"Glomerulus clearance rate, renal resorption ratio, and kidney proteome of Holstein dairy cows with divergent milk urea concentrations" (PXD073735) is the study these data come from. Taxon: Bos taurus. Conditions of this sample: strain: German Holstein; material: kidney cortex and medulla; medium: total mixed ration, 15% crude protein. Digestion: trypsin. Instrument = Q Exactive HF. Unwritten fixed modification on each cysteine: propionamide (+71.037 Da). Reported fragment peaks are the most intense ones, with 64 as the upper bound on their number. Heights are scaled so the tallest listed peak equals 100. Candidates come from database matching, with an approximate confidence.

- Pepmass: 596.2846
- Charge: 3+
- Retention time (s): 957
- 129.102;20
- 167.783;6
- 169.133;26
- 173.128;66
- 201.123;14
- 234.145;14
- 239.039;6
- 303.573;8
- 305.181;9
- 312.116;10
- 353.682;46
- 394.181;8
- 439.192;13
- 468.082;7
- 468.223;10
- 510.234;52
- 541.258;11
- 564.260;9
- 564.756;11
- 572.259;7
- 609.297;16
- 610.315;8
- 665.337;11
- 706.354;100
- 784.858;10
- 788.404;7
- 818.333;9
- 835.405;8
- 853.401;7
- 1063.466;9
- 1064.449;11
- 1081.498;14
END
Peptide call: TVQQHAGETEPVATM[Dioxidation]R
Probability: 40%
Close rivals: none found
Observed mass: 1785.832 Da
What each peak is: a(2) at 173.128 | b(2) at 201.123 | y(6)++ at 353.682 | int QQH at 394.181 | y(3) at 439.192 | b(9)-NH3++ at 468.223 | y(4) at 510.234 | b(10)++ at 541.258 | y(5) at 609.297 | b(6) at 665.337 | y(6) at 706.354 | y(14)-H2O++ at 784.858 | y(7) at 835.405 | b(10)-H2O at 1063.466 | b(10)-NH3 at 1064.449 | b(10) at 1081.498